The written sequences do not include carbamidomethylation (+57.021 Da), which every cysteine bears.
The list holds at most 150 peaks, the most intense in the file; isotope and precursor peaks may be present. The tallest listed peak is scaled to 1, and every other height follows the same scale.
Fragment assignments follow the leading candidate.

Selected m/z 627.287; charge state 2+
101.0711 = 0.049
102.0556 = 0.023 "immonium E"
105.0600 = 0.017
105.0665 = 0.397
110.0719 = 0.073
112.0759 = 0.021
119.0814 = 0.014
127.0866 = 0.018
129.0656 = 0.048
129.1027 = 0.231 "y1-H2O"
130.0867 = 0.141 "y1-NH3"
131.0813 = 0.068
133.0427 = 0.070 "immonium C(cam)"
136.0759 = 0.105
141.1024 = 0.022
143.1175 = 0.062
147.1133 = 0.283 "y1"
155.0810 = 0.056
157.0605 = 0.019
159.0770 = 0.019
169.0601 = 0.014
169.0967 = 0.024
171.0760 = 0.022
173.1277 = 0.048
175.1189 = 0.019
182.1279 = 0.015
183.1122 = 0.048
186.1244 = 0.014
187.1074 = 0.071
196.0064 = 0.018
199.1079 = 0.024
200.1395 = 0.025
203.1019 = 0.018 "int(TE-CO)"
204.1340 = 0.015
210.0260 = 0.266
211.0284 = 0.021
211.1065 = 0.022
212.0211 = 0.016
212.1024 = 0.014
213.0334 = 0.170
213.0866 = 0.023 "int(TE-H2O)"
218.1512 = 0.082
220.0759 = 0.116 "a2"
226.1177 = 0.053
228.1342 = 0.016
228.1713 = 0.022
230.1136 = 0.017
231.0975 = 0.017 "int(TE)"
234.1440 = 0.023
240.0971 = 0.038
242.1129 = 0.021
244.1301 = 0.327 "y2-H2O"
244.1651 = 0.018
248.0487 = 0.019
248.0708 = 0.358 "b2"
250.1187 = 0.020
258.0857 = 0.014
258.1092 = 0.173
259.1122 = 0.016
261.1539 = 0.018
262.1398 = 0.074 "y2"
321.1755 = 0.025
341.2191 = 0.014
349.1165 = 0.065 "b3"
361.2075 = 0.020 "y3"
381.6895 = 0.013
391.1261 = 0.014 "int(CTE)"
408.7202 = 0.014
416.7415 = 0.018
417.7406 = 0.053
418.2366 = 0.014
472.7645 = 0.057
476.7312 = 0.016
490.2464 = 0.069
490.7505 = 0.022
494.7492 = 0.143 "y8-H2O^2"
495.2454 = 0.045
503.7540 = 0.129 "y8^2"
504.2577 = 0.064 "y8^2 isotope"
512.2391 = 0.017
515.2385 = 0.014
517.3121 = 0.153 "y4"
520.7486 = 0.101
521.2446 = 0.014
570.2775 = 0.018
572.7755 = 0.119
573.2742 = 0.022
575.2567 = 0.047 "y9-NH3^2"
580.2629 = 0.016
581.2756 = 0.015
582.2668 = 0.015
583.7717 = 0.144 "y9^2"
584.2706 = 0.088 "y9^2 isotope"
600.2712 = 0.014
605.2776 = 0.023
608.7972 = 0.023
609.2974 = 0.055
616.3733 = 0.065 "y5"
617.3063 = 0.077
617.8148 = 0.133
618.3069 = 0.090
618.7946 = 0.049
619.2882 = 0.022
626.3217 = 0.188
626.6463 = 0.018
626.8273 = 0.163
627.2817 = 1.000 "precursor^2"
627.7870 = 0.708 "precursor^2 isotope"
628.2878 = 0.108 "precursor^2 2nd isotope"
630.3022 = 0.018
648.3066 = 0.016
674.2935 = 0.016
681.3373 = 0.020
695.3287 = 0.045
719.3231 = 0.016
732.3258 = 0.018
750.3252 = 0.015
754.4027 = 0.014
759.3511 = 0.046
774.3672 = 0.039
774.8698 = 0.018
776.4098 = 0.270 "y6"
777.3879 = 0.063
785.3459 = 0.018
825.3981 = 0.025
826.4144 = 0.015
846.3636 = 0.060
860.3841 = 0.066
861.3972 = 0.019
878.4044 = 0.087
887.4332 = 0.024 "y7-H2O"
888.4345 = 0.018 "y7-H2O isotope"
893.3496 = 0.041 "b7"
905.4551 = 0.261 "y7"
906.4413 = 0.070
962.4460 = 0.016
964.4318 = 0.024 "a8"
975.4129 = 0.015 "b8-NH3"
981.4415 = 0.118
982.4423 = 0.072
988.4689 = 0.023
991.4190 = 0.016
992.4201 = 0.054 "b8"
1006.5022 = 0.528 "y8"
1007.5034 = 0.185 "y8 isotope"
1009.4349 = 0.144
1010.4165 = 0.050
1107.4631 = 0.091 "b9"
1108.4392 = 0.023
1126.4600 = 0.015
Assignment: SCTECVRVDK
Confidence: confident
Modifications: only the fixed ones | Calculated mass: 1252.5540 Da | Protein match: Integrin beta-4 (ITGB4, P16144) | Position in protein: 37-46 | Species: Homo sapiens | Precursor neutral mass: 1252.559 Da | Order taken from the database: none

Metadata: Sample organism: Homo sapiens. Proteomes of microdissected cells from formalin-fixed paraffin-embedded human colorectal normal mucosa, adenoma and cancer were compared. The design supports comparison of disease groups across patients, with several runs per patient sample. The sample: material: colorectal tissue, microdissected cells (FFPE); clinical group: cancer. The sample was digested using trypsin. Fragmentation mode: HCD.